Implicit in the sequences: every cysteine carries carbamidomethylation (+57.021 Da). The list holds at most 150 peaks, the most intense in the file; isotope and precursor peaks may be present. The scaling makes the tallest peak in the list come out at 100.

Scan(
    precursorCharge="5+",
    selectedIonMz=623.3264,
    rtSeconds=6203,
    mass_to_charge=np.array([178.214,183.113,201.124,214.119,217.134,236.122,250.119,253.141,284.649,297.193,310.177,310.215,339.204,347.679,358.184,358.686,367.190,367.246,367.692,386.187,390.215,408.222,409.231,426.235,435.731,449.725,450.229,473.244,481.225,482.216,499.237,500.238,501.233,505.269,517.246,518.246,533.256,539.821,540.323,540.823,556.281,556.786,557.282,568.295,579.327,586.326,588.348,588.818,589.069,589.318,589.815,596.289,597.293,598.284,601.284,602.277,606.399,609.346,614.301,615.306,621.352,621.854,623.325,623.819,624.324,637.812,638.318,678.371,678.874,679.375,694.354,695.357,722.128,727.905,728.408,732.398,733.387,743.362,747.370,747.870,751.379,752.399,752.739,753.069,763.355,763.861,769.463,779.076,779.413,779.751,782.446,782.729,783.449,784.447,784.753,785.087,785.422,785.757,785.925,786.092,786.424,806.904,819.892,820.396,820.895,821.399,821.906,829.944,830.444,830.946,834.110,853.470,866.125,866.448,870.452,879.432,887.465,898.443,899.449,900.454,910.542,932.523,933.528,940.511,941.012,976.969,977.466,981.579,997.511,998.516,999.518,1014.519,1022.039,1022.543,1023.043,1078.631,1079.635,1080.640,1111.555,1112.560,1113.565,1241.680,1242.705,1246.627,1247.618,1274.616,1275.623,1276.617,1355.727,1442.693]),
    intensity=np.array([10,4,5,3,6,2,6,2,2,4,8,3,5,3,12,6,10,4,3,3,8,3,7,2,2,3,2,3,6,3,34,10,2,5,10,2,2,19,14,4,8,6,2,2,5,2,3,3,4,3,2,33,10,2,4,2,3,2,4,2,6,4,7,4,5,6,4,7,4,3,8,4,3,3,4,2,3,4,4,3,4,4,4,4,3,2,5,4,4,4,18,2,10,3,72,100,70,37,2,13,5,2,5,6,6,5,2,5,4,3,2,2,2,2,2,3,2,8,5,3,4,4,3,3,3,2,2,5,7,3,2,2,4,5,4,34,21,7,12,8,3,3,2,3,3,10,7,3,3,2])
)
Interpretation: EVKCPFPLRPDN[Deamidated]GFVNYPAKPVLYYK (confidence 95%)
Mods: deamidation on N12
Error: +2.1 ppm
Matched intensity: 65%
Bonds covered: 16 of 25
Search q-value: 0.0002
Organism: Macaca mulatta
Stretches of unproven order: E1-C4, L8-D11, G13-F14, P21-V22, Y25-K26
Labelled peaks:
a2+: 201.124
VN internal: 214.119
b4-H2O++: 250.119
PAK internal: 297.193
y2+: 310.177
PVL internal: 310.215
b3-H2O+: 339.204
PLR internal: 367.246
KCP internal: 386.187
y3+: 473.244
b4-H2O+: 499.237
b4-H2O+ isotope: 500.238
b4+: 517.246
b4+ isotope: 518.246
KCPF internal: 533.256
y9++: 539.821
y9++ isotope: 540.323
y9++ 2nd isotope: 540.823
PLRPD internal: 579.327
y4+: 586.326
b5-H2O+: 596.289
b5-H2O+ isotope: 597.293
PAKPVL internal: 606.399
b5+: 614.301
b5+ isotope: 615.306
y10++: 621.352
y10++ isotope: 621.854
prec^5: 623.325
y11++: 678.371
y11++ isotope: 678.874
y11++ 2nd isotope: 679.375
PLRPDN[Deamidated] internal: 694.354
PLRPDN[Deamidated] internal isotope: 695.357
y12++: 727.905
y12++ isotope: 728.408
b6-H2O+: 743.362
b13-H2O++: 747.370
b13-H2O++ isotope: 747.870
y19+++: 752.399
y19+++ isotope: 752.739
y19+++ 2nd isotope: 753.069
y6+: 782.446
y6+ isotope: 783.449
y6+ 2nd isotope: 784.447
y20+++: 784.753
y20+++ isotope: 785.087
y20+++ 2nd isotope: 785.422
y20+++ 3rd isotope: 785.757
y14++: 829.944
y14++ isotope: 830.444
y14++ 2nd isotope: 830.946
y22+++: 866.125
b15++: 879.432
y15++: 887.465
y7+: 910.542
y8+: 981.579
y9+: 1078.631
y9+ isotope: 1079.635
y9+ 2nd isotope: 1080.640
y10+: 1241.680
y11+: 1355.727

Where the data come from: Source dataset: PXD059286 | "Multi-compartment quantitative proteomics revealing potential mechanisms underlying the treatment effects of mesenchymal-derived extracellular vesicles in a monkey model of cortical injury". Species: Macaca mulatta. Aged female rhesus monkeys received a cortical injury to the hand area of primary motor cortex and were given intravenous vehicle (PBS) or mesenchymal stromal cell-derived extracellular vesicles; brain tissue, CSF and plasma proteomes were profiled over time. These runs are depleted plasma collected 14 days after injury, before the second infusion, from six monkeys. Sample conditions: material: depleted plasma; health: cortical injury of primary motor cortex; time: 14 days after injury (before second infusion). Protease used: trypsin. Spectra from Orbitrap Fusion Lumos, fragmentation method HCD.